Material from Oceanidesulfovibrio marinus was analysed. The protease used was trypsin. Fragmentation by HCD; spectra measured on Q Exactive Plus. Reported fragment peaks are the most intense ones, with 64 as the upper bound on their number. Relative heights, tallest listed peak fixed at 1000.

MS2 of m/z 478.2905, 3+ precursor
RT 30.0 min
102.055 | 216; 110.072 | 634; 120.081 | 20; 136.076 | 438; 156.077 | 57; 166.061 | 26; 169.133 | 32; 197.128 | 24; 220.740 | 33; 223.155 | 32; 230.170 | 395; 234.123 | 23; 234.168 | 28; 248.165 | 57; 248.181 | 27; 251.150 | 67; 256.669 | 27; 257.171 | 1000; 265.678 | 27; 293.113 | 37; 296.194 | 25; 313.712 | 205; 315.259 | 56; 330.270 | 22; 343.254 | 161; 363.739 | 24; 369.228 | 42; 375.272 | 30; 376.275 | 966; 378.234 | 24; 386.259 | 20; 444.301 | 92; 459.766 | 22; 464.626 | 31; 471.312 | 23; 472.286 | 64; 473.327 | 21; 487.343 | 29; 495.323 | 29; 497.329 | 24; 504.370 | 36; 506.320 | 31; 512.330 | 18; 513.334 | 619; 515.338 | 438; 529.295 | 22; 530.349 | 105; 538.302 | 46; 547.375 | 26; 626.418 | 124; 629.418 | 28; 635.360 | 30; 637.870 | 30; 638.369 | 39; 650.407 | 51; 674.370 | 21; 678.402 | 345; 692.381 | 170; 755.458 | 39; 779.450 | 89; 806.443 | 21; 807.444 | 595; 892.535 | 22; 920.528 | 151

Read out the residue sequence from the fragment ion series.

From precursor m/z 478.2905 and charge 3+, the neutral mass comes to 1431.850 Da.

For the y series, read from the C-terminus and start from water plus a proton (19.018):
y1 376.275: +357.257 = K(+229.16)
y2 513.334: +137.059 = H
y3 626.418: +113.084 = L/I
y4 755.458: +129.040 = E
Delta mass, final y ion to intact peptide (MH+): 677.40 = an unresolved gap

The b series goes from the N-terminus, and its starting value is a proton (1.007):
b1 343.254: +342.247 = L/I with the terminal +229.16
b2 444.301: +101.047 = T
b3 515.338: +71.037 = A
b4 678.402: +163.064 = Y
b5 807.444: +129.042 = E
b6 920.528: +113.084 = L/I
Beyond the last b ion, up to the whole peptide (MH+, less water): 494.32 = maybe H + K(+229.16); order not shown

Answer: the peptide is [TMT6plex]-LTAYELHK[TMT6plex], with calculated mass 1431.849 Da. The masses do not tell L from I, so that choice is not read from the ladders.

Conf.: 99%
Marked peaks: 102.06 = immonium E | 110.07 = immonium H | 136.08 = immonium Y | 223.16 = LH-28 internal | 230.17 = whole tag | 251.15 = LH internal | 257.17 = y2^2 | 293.11 = YE internal | 313.71 = y3^2 | 315.26 = a1 | 343.25 = b1 | 369.23 = y4-18^2 | 376.28 = y1 | 378.23 = y4^2 | 444.30 = b2 | 459.77 = y5^2 | 472.29 = p-18^3 | 487.34 = a3 | 495.32 = y2-18 | 497.33 = b3-18 | 513.33 = y2 | 515.34 = b3 | 529.30 = b7^2 | 626.42 = y3 | 650.41 = a4 | 678.40 = b4 | 755.46 = y4 | 779.45 = a5 | 807.44 = b5 | 892.54 = a6 | 920.53 = b6